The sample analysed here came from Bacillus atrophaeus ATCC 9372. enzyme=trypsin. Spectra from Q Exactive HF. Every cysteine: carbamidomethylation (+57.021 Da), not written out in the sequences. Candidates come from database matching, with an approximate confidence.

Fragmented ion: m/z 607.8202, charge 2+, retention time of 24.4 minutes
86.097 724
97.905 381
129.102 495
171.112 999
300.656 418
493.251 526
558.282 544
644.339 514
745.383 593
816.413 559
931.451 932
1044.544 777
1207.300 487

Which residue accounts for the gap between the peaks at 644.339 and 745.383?
Gap of 101.044 observed, consistent with residue mass 101.048 for threonine (T).

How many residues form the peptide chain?
12 residues.

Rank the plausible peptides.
{"VALDATTHSTAK": "99%"}

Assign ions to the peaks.
Imm-L/I (86.10), y(1)-H2O (129.10), b(2) (171.11), y(11)(2+) (558.28), y(6) (644.34), y(7) (745.38), y(8) (816.41), y(9) (931.45), y(10) (1044.54)

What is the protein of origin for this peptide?
Uncharacterized protein (BATR1942_03655, A0ABM5LV06), residues 92 to 103.

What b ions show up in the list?
b2.

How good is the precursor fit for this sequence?
Compared with the calculated m/z (607.8224), the error amounts to -3.6 ppm.

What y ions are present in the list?
y6, y7, y8, y9, y10 and y11.